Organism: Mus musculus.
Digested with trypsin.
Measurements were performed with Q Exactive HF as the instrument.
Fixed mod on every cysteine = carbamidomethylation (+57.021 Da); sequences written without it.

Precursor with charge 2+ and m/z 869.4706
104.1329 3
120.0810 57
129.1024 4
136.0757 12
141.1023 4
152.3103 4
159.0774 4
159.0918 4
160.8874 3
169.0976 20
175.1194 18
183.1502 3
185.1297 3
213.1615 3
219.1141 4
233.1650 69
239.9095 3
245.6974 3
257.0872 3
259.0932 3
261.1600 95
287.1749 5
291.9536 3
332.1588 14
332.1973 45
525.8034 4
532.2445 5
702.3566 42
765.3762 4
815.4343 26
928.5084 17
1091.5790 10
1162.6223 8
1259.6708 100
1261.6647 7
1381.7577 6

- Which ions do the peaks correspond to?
  175.1194 = y1; 532.2445 = y4; 702.3566 = y6; 815.4343 = y7; 928.5084 = y8; 1091.5790 = y9; 1162.6223 = y10; 1259.6708 = y11; 261.1600 = b2; 332.1973 = b3; 233.1650 = a2; 141.1023 = int. PA-CO; 169.0976 = int. PA; 185.1297 = int. LA; 219.1141 = int. AF; 332.1588 = int. PAY; 120.0810 = F immonium; 136.0757 = Y immonium

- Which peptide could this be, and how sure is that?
  FLAFPAYLLGINQDR
Match probability: 0.99

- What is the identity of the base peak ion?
  The peak at m/z 1259.6708 belongs to y11, i.e. the last 11 residues (PAYLLGINQDR), charge 1+.

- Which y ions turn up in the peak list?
  y1, y4, y6, y7, y8, y9, y10 and y11.

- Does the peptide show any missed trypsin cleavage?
  It has none.